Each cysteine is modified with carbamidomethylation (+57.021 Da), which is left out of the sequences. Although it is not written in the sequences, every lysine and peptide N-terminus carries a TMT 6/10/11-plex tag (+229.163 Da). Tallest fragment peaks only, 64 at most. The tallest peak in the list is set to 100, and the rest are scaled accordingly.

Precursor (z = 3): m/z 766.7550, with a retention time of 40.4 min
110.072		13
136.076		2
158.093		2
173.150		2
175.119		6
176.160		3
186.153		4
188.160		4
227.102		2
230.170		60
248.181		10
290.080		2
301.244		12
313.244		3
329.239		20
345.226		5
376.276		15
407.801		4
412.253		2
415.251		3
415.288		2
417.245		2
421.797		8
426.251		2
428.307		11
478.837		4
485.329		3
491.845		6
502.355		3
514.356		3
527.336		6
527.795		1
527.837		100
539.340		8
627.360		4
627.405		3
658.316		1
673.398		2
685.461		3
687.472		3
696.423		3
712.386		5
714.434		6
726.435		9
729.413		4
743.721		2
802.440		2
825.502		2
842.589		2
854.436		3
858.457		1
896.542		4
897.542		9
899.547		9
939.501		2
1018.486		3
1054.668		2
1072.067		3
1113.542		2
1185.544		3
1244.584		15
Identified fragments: Imm-Y = 136.08 | internal PE = 227.10 | tag ion = 230.17 | internal EC = 290.08 | a1 = 301.24 | b1 = 329.24 | y1 = 376.28 | internal GK = 415.29 | b4^2 = 421.80 | b2 = 428.31 | b3 = 485.33 | internal VGK = 514.36 | b6^2 = 527.84 | y2 = 539.34 | y3-NH3 = 712.39 | y3 = 729.41 | b4 = 842.59 | y4 = 858.46 | y5 = 1018.49 | b6 = 1054.67 | y7 = 1244.58
Top candidate: VVGKPDPECEW[Trp->Kynurenin]YK, 90%
Molecular formula: C96[13C]12H167N20[15N]3O29S
Matched intensity: 64%
From protein: Titin (Ttn, A2ASS6)
Location: 2107-2119
Taxon: Mus musculus
Precursor neutral mass: 2297.243 Da

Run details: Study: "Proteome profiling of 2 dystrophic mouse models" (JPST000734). The sample material stems from Mus musculus. Sample details: strain: C57BL/6 background; material: tibialis anterior muscle; health: mixed: healthy and Duchenne muscular dystrophy models; time: 16 weeks of age; multiplexed genotypes: wild type, mdx, mdx52 (3 mice each); fraction: IEF fraction 70. enzyme=trypsin. Data were collected with HCD fragmentation on Q Exactive.